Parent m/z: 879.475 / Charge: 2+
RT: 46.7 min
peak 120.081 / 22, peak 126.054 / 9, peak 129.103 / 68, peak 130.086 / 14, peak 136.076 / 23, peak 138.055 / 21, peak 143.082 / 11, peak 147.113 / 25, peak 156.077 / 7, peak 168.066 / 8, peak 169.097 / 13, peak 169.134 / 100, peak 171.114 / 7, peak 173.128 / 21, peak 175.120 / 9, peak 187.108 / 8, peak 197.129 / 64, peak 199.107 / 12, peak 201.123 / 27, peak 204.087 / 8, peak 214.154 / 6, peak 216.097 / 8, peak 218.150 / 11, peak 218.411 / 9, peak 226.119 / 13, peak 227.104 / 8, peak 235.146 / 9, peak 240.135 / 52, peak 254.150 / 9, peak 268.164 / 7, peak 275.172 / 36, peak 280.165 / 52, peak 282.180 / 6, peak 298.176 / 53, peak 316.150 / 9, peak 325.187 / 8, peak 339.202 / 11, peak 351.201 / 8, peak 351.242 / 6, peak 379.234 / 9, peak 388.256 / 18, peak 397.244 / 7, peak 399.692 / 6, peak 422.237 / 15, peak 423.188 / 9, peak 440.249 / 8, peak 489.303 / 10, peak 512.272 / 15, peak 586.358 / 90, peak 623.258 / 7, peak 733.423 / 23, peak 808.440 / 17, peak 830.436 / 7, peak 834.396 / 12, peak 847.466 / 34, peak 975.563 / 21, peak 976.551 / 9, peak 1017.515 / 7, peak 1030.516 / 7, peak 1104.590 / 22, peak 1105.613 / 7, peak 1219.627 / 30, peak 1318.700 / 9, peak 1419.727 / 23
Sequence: AAPVTVDEKNFPTLGAK [99%]
Matched intensity: 74%; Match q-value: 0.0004; Neutral mass: 1756.935 Da; Cleavage: one end was not made by the enzyme; Order taken from the database: D7-E8
Matched peaks:
y1	147.113
y2	218.150
y3	275.172
y4	388.256
y5	489.303
y6	586.358
y7	733.423
y8	847.466
y9	975.563
y11	1219.627
y12	1318.700
y15++	808.440
b2	143.082
b3	240.135
b4	339.202
b5	440.249
y1-H2O	129.103
y1-NH3	130.086
y2-NH3	201.123
y8-NH3	830.436
b5-H2O	422.237
int(AP)	169.097
int(PV-CO)	169.134
int(LG)	171.114
int(PV)	197.129
int(PT)	199.107
int(APV)	268.164
int(PVT-H2O)	280.165
int(PVT)	298.176
int(TVD)	316.150
int(PVTV)	397.244
int(PVTVD)	512.272
F immonium	120.081

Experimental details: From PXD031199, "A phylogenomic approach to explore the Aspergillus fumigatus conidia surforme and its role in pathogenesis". Recorded for this sample: material: conidial surface peptides (trypsin shaving); medium: potato dextrose agar. The protease used was trypsin. The instrument used was Q Exactive HF.